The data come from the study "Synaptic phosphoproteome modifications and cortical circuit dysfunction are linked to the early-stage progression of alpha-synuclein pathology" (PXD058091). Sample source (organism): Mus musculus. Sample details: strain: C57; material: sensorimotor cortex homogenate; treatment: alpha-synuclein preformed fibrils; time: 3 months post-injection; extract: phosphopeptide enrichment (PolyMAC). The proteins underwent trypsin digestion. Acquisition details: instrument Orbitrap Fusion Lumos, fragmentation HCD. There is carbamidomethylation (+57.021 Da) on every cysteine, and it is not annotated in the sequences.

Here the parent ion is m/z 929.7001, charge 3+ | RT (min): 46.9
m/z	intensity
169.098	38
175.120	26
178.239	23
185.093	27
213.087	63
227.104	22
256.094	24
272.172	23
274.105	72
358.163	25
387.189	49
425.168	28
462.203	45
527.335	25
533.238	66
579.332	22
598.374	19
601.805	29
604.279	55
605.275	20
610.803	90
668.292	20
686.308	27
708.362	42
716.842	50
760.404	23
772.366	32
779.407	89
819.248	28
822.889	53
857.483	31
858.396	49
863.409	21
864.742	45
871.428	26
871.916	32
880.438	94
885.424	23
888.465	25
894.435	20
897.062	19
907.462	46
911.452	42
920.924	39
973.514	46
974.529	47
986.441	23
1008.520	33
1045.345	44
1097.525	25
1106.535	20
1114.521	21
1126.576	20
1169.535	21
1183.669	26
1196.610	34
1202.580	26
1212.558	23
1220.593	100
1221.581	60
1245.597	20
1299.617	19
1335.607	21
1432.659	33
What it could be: {"S[Phospho]CEEESDPEPDPDPDTQAEAYVAR": "80%", "SCEEES[Phospho]DPEPDPDPDTQAEAYVAR": "10%"}
Positional isomers that this scan does not fully resolve.
From protein: F-box/WD repeat-containing protein 9 (Fbxw9, F8VPX2)
Residues: 13-36
Taxon: Mus musculus
Peak annotations under the best match: 175.120: y1+, 579.332: y5+, 708.362: y6+, 779.407: y7+, 907.462: y8+, 1008.520: y9+, 1220.593: y11+, 610.803: y11++, 1335.607: y12+, 1432.659: y13+, 716.842: y13++, 822.889: y15++, 1202.580: y11-H2O+, 601.805: y11-H2O++, 819.248: b7-H3PO4+, 1045.345: b9-H3PO4+, 425.168: int. PDPD